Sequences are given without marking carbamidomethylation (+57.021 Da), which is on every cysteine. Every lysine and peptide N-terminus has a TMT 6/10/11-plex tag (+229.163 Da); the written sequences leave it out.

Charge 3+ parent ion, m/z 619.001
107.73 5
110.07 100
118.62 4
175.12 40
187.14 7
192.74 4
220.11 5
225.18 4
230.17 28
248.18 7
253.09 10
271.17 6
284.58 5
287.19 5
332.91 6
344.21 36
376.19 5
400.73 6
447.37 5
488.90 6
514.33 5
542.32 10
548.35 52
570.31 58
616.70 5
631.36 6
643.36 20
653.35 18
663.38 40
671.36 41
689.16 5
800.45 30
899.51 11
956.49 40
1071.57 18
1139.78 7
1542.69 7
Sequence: GGPETLGDVHDFLLR
Conf.: 0.99
Chemical formula: C80[13C]4H132N21[15N]O25
Calculated monoisotopic mass: 1853.9839 Da
Cleavages seen: 10 of 14
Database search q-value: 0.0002
Protein match: Ferrochelatase, mitochondrial (FECH, P22830)
Termini: one end was not made by the enzyme
Residues the ladder does not order: P3-E4, G7-D8, F12-L14
What each peak is: 175.12 y1, 548.35 y4, 663.38 y5, 800.45 y6, 400.73 y6++, 899.51 y7, 1071.57 y9, 287.19 b1, 344.21 b2, 570.31 b4, 671.36 b5, 956.49 b8, 271.17 y2-NH3, 653.35 b5-H2O, 542.32 a4, 643.36 a5, 253.09 int(HD), 376.19 int(DFL), 110.07 imm(H), 230.17 whole tag

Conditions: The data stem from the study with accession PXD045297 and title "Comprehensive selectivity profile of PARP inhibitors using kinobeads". The material is from Homo sapiens. Sample details: material: lysate mix of HEK293, K-562, HepG2 cells and placenta; method: kinobeads pull-down, TMT labelled. Protease: trypsin.